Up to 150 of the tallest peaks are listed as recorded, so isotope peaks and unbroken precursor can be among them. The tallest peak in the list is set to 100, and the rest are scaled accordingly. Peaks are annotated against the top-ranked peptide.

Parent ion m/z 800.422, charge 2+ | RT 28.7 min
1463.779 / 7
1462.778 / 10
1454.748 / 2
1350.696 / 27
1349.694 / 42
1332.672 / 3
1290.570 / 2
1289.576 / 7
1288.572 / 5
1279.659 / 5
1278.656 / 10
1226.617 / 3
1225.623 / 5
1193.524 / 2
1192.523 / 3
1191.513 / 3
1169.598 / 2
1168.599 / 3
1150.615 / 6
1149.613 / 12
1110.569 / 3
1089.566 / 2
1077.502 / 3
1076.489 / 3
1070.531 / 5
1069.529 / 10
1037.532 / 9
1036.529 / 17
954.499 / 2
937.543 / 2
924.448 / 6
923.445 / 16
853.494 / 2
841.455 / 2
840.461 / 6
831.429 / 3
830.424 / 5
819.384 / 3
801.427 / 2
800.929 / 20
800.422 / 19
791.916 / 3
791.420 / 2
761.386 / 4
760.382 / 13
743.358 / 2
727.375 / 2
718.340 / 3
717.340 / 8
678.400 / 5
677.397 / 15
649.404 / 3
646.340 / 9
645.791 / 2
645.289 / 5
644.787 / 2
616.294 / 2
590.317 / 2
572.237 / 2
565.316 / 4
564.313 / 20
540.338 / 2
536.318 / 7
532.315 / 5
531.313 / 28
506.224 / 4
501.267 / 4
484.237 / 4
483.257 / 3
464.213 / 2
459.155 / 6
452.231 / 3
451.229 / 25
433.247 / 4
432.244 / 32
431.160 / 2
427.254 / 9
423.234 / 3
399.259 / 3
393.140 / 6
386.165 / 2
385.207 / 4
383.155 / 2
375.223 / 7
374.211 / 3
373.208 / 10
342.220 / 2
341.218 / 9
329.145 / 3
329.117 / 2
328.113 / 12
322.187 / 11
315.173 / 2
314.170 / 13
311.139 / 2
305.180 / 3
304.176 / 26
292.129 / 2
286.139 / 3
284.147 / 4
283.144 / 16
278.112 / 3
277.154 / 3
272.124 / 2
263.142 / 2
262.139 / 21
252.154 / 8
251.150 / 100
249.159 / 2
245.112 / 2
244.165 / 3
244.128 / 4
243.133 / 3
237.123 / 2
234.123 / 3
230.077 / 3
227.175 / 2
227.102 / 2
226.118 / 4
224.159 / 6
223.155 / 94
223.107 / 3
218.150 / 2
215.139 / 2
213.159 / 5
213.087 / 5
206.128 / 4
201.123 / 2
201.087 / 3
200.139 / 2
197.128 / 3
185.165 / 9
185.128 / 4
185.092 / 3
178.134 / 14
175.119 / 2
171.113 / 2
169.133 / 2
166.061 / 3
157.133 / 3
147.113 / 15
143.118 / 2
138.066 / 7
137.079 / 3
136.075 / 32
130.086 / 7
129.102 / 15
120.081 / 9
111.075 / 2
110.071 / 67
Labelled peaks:
147.113,y1 +K
262.139,y2 +D
375.223,y3 +L
432.244,y4 +G
531.313,y5 +V
646.340,y6 +D
760.382,y7 +N
923.445,y8 +Y
1036.529,y9 +L
1149.613,y10 +I
1278.656,y11 +E
1349.694,y12 +A
1462.778,y13 +L
251.150,b2 +HL
322.187,b3 +A
451.229,b4 +E
564.313,b5 +I
677.397,b6 +L
840.461,b7 +Y
954.499,b8 +N
1069.529,b9 +D
1168.599,b10 +V
1225.623,b11 +G
727.375,b13^2 +LD
129.102,y1-18
130.086,y1-17
244.128,y2-18
245.112,y2-17
743.358,y7-17
1332.672,y12-17
304.176,b3-18
223.155,a2
423.234,a4
536.318,a5
649.404,a6
791.420,prec-18^2
800.422,prec^2
143.118,internal-GL-28
157.133,internal-LA-28
171.113,internal-GL
185.128,internal-LA
201.087,internal-AE
215.139,internal-EI-28
227.175,internal-IL
230.077,internal-ND
243.133,internal-EI
249.159,internal-LY-28
272.124,internal-DVG
277.154,internal-LY
278.112,internal-YN
286.139,internal-GLD
314.170,internal-LAE
329.145,internal-NDV
385.207,internal-DVGL
386.165,internal-NDVG
393.140,internal-YND
427.254,internal-LAEI
506.224,internal-LYND
110.071,imm(H)
136.075,imm(Y)
111.075,imm(H)+i
137.079,imm(Y)+i
224.159,a2+i
252.154,b2+i
263.142,y2+i
305.180,b3-18+i
315.173,internal-LAE+i
433.247,y4+i
452.231,b4+i
532.315,y5+i
565.316,b5+i
678.400,b6+i
761.386,y7+i
791.916,prec-18^2+i
800.929,prec^2+i
801.427,prec^2+2i
924.448,y8+i
1037.532,y9+i
1070.531,b9+i
1150.615,y10+i
1169.598,b10+i
1226.617,b11+i
1279.659,y11+i
1350.696,y12+i
1463.779,y13+i
Top hit: HLAEILYNDVGLDK
Conf.: 99%
Other candidates: none in contention
Theoretical neutral mass: 1598.8304 Da
Intensity explained: 79%
Bond coverage: 13 of 13
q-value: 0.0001
Protein match: H(2):CoB-CoM heterodisulfide,ferredoxin reductase subunit B (hdrB, O27907)
Taxon: Methanothermobacter thermautotrophicus

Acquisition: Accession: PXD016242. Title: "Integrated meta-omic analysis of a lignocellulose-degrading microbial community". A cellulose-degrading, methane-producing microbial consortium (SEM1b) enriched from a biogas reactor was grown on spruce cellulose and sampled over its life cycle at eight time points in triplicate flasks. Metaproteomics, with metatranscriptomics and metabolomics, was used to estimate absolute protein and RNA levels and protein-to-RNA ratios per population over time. Experimental condition: organism: SEM1b microbial consortium (Ruminiclostridium thermocellum, Coprothermobacter proteolyticus, Methanothermobacter thermautotrophicus and others); material: cells from culture; medium: spruce cellulose medium; time: 13 h. The digestion used trypsin. Instrument and fragmentation method: Q Exactive, HCD.